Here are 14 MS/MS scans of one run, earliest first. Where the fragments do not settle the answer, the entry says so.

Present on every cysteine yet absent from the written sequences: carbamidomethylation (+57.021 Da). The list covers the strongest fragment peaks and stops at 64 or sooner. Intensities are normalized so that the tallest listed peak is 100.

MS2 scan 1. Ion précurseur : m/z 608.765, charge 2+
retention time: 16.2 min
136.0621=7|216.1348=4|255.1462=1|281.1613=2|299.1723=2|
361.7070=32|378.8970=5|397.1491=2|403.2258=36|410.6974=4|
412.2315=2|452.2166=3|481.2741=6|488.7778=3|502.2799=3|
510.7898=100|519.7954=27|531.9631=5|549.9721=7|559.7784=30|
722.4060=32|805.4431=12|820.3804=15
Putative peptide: SKT[+79.9663]PPRQS[+79.9663]R (85%) or S[+79.9663]KTPPRQS[+79.9663]R (5%)
Elemental formula: C43H79N17O20P2; Bond coverage: 2 of 8; Organism: Mus musculus
Identified fragments (best match):
y6	820.3804
y6 2+	410.6974
b2	216.1348
b3	397.1491
y6-H3PO4	722.4060
y6-H3PO4 2+	361.7070
y7-H3PO4 2+	452.2166
b3-H3PO4	299.1723
precursor-H3PO4 2+	559.7784

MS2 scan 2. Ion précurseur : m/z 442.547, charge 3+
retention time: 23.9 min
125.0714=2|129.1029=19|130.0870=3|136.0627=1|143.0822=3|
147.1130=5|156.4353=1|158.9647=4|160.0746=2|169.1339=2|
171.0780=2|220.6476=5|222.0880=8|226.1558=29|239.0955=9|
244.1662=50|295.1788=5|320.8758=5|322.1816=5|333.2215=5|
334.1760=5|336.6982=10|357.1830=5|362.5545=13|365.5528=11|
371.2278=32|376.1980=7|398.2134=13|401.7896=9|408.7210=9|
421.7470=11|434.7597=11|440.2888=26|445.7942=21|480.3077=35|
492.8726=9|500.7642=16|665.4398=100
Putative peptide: S[+79.9663]TS[+79.9663]PKPKPVPK (75%) or ST[+79.9663]S[+79.9663]PKPKPVPK (25%)
Organism: Mus musculus
Identified fragments (best match):
y1	147.1130
y2	244.1662
y4	440.2888
y4 2+	220.6476
y6	665.4398
y6 2+	333.2215
y8 2+	445.7942
y1-H2O	129.1029
y1-NH3	130.0870
y2-H2O	226.1558
y9-H3PO4 2+	480.3077
b2-H3PO4	171.0780

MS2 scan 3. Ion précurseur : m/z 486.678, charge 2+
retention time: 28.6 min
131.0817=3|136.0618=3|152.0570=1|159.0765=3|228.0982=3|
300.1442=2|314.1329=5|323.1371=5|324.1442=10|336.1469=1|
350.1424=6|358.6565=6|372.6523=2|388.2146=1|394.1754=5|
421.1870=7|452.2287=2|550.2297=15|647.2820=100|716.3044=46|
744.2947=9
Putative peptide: SAS[+79.9663]PERMD (99%)
Elemental formula: C34H58N11O18PS; Bond coverage: 4 of 7; Organism: Mus musculus
Identified fragments:
y3	421.1870
y4	550.2297
y5	647.2820
y5 2+	324.1442
b2	159.0765
y6-H3PO4	716.3044
y6-H3PO4 2+	358.6565
y7-H3PO4 2+	394.1754
b3-H3PO4	228.0982
a2	131.0817

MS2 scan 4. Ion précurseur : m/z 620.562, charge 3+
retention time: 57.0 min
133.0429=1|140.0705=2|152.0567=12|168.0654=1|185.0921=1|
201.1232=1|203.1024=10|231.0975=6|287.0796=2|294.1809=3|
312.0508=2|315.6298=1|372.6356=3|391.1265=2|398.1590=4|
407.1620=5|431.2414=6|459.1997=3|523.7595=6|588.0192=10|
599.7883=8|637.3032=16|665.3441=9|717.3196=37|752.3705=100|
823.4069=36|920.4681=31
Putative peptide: TECGS[+79.9663]TGS[+79.9663]PASSFHFK (70%) or TECGST[+79.9663]GS[+79.9663]PASSFHFK (25%)
Organism: Mus musculus
Identified fragments (best match):
y2	294.1809
y3	431.2414
y5	665.3441
y6	752.3705
y7	823.4069
y8	920.4681
b2	231.0975
b3	391.1265
y10-H3PO4 2+	523.7595
a2	203.1024
int SSFH	459.1997
immonium C(cam)	133.0429

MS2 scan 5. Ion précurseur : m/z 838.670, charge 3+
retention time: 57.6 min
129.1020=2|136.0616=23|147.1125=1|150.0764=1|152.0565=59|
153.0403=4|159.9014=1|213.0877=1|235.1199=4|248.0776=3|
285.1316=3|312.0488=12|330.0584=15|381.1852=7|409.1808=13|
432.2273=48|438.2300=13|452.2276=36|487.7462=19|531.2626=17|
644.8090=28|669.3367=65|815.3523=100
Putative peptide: DGVHFLPHASSSAQS[+79.9663]PCGS[+79.9663]PGMK (40%) or DGVHFLPHASS[+79.9663]SAQSPCGS[+79.9663]PGMK (25%) or DGVHFLPHASSS[+79.9663]AQSPCGS[+79.9663]PGMK (20%)
Organism: Mus musculus
Identified fragments (best match):
y1	147.1125
y4	432.2273
b4	409.1808
b6	669.3367
b8 2+	452.2276
b9 2+	487.7462
b10 2+	531.2626
y1-H2O	129.1020
y8-H3PO4	815.3523
b13-H2O 2+	644.8090
a4	381.1852
int PH	235.1199

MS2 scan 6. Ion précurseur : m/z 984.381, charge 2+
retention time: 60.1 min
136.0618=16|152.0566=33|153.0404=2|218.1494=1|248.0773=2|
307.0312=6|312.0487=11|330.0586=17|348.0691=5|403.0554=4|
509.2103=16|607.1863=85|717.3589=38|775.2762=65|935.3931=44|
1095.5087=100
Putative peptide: [-17.0265]-QRS[+79.9663]GDPAPPDS[+79.9663]PSWEAK (90%)
Elemental formula: C78H116N22O34P2; Bond coverage: 4 of 16; Organism: Mus musculus
Identified fragments:
y2	218.1494
y6	717.3589
b5	607.1863
b7	775.2762
y10-H3PO4	1095.5087
b5-H3PO4	509.2103
precursor-H3PO4 2+	935.3931

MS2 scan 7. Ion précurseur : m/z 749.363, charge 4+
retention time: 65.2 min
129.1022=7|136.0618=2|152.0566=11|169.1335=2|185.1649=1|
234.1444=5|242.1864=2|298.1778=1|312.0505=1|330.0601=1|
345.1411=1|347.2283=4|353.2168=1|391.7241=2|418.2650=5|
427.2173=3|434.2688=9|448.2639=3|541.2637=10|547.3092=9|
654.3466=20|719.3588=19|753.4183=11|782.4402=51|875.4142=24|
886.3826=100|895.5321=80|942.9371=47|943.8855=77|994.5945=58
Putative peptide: IKPVTENLVLPSHTGFCQS[+79.9663]SGDEALSK (40%) or IKPVTENLVLPSHTGFCQSS[+79.9663]GDEALSK (35%) or IKPVTENLVLPS[+79.9663]HTGFCQSSGDEALSK (5%)
Organism: Mus musculus
Identified fragments (best match):
y2	234.1444
y3	347.2283
y4	418.2650
y5	547.3092
y7	719.3588
b2	242.1864
b7	782.4402
b7 2+	391.7241
b8	895.5321
b8 2+	448.2639
b9	994.5945
y1-H2O	129.1022
y9-H3PO4	875.4142
int PVT	298.1778
int TEN	345.1411
int PVTE	427.2173
int PVTEN	541.2637
int PVTENL	654.3466

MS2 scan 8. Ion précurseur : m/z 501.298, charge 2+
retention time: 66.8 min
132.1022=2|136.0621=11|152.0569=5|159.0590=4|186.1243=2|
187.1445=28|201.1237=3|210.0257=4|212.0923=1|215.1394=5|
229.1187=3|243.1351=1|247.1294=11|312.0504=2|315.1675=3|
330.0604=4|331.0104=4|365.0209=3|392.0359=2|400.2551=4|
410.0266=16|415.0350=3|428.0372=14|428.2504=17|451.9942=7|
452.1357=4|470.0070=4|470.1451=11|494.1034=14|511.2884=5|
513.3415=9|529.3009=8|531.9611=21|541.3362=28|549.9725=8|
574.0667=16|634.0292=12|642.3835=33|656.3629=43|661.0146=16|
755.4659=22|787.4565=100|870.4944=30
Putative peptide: LSIEKALDL (95%)
Elemental formula: C45H80N10O15; Bond coverage: 4 of 8; Organism: Mus musculus
Identified fragments:
y1	132.1022
y2	247.1294
b2	201.1237
b6	642.3835
b7	755.4659
b8	870.4944
y2-H2O	229.1187
y5-H2O	541.3362
int KALD	428.2504

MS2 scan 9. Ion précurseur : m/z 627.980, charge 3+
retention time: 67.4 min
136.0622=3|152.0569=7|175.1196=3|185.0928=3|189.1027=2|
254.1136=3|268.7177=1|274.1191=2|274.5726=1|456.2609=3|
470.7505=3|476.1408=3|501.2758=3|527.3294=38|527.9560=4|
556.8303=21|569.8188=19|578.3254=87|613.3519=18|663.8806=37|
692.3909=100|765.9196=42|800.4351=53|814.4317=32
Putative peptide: SPS[+79.9663]FGTGDGLLLRPQTR (95%)
Elemental formula: C78H129N24O28P; Bond coverage: 8 of 16; Organism: Mus musculus
Identified fragments:
y1	175.1196
y4	501.2758
y9 2+	527.3294
y11 2+	613.3519
y12 2+	663.8806
y13 2+	692.3909
y14 2+	765.9196
b2	185.0928
y15-H3PO4 2+	800.4351
b3-H3PO4	254.1136

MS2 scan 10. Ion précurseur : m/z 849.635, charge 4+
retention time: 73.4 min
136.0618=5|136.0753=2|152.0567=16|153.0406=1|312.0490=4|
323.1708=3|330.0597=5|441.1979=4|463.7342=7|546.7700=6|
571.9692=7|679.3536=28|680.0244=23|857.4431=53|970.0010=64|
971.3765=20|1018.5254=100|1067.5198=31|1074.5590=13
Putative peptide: DPLDPSECGYQPPGAPPGLGSIPS[+79.9663]PSCGPRPR (55%)
Identified fragments:
y8 2+	463.7342
y21 2+	1067.5198
b4	441.1979
b9	971.3765
y10-H3PO4 2+	546.7700
y17-H3PO4 2+	857.4431
y20-H3PO4 2+	970.0010
y21-H3PO4 2+	1018.5254
int QPP	323.1708
immonium Y	136.0753

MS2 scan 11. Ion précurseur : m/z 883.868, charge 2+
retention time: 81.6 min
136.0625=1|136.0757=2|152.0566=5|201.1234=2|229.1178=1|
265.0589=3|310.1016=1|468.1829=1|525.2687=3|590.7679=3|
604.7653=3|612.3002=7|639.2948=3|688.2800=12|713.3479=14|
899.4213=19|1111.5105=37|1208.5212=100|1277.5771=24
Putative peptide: DLYPS[+79.9663]PDWTSSSFGK (99%)
Elemental formula: C77H108N17O29P; Bond coverage: 7 of 14; Organism: Mus musculus
Identified fragments:
y5	525.2687
y6	612.3002
y7	713.3479
y8	899.4213
y10	1111.5105
y12 2+	688.2800
b2	229.1178
y11-H3PO4 2+	590.7679
y12-H3PO4	1277.5771
y12-H3PO4 2+	639.2948
a2	201.1234
int PS[+79.9663]	265.0589
immonium Y	136.0757

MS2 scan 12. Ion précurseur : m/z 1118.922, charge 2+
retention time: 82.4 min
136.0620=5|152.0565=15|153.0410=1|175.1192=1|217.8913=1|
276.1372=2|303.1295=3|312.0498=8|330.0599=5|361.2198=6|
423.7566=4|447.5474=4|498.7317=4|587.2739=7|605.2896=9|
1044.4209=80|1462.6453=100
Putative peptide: SSQFEGTFLGS[+79.9663]ES[+79.9663]DEDSVR (15%) or SSQFEGT[+79.9663]FLGS[+79.9663]ESDEDSVR (15%) or SSQFEGT[+79.9663]FLGSES[+79.9663]DEDSVR (10%)
Identified fragments (best match):
y1	175.1192
y3	361.2198
y5	605.2896
b3	303.1295
y5-H2O	587.2739

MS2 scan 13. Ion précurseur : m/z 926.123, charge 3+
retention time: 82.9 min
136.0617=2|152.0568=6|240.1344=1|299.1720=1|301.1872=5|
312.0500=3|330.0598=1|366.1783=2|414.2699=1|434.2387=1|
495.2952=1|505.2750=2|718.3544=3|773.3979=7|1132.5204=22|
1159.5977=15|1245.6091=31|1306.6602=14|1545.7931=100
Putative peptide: GGPTASS[+79.9663]PVVAQVPAAFYMQSVHLPGK (45%) or GGPTAS[+79.9663]SPVVAQVPAAFYMQSVHLPGK (10%) or GGPT[+79.9663]ASSPVVAQVPAAFYMQSVHLPGK (5%)
Identified fragments (best match):
y3	301.1872
y4	414.2699
y10	1159.5977
y11	1306.6602
y14	1545.7931
y14 2+	773.3979
b12	1132.5204
b5-H2O	366.1783
int PAA	240.1344
int VAQ	299.1720
int PVVAQ	495.2952

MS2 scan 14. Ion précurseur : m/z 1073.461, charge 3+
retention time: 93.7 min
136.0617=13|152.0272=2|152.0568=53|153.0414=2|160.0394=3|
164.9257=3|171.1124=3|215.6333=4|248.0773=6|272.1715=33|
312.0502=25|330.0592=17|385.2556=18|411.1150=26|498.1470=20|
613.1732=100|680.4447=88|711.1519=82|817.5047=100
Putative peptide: [-17.0265]-QDS[+79.9663]DSDVVDVEDTEQDFIGEDHPVVIPR (70%) or [-17.0265]-QDSDS[+79.9663]DVVDVEDTEQDFIGEDHPVVIPR (15%)
Organism: Mus musculus
Identified fragments (best match):
y2	272.1715
y3	385.2556
y6	680.4447
y7	817.5047
b6	711.1519
b4-H3PO4	411.1150
b5-H3PO4	498.1470
b6-H3PO4	613.1732
int IG	171.1124

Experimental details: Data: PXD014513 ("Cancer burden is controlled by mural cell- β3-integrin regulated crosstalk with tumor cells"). organism=Mus musculus. Sample conditions: extract: TiO2 phosphopeptide enrichment. Proteins were proteolysed with trypsin. Measured on Q Exactive Plus.